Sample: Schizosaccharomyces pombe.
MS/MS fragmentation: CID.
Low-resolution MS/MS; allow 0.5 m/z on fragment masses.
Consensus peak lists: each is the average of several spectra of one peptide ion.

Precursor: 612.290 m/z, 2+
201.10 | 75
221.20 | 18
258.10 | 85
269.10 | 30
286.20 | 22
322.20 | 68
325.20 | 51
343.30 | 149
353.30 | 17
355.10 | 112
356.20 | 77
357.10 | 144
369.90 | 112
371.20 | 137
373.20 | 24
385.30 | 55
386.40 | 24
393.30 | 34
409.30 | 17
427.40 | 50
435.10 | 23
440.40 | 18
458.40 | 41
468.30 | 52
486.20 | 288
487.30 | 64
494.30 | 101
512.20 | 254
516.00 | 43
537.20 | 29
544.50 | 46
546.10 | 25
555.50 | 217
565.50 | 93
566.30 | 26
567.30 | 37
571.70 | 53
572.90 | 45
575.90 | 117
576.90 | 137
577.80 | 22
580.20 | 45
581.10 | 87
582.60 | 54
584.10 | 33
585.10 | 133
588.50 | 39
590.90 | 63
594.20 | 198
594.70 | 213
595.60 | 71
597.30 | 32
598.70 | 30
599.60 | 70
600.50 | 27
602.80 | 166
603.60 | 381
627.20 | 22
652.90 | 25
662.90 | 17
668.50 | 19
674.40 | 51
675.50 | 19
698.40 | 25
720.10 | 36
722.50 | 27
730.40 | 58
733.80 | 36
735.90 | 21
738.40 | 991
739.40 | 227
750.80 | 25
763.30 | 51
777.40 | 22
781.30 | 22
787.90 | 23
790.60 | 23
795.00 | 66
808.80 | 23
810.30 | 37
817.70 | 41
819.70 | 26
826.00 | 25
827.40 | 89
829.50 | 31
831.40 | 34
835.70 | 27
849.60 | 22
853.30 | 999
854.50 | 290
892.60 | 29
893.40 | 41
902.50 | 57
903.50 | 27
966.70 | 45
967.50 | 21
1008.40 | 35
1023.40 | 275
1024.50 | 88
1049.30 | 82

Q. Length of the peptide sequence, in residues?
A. 11 residues in total.

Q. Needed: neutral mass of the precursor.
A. With 1.00728 as the proton mass, (m/z − 1.00728) × 2 = 1222.565 Da.

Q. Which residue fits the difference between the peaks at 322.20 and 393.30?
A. Observed 71.10, residue mass 71.04, matched to alanine (A).

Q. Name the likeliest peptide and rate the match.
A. AEGIDPM[Oxidation]TAFR (99%)

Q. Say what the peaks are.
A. b2 (201.10), b3 (258.10), y2 (322.20), y6²⁺ (369.90), b4 (371.20), y3 (393.30), b5-H2O (468.30), b5 (486.20), b5 iso1 (487.30), y4 (494.30), y9²⁺ (512.20), y10²⁺ (576.90), parent-H2O²⁺ (603.60), b7 (730.40), y6 (738.40), y6 iso1 (739.40), b8 (831.40), y7 (853.30), b9 (902.50), b9 iso1 (903.50), y9 (1023.40), y9 iso1 (1024.50)

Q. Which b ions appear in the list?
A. b2, b3, b4, b5, b7, b8 and b9.

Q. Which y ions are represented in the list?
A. y2, y3, y4, y6, y7, y9 and y10.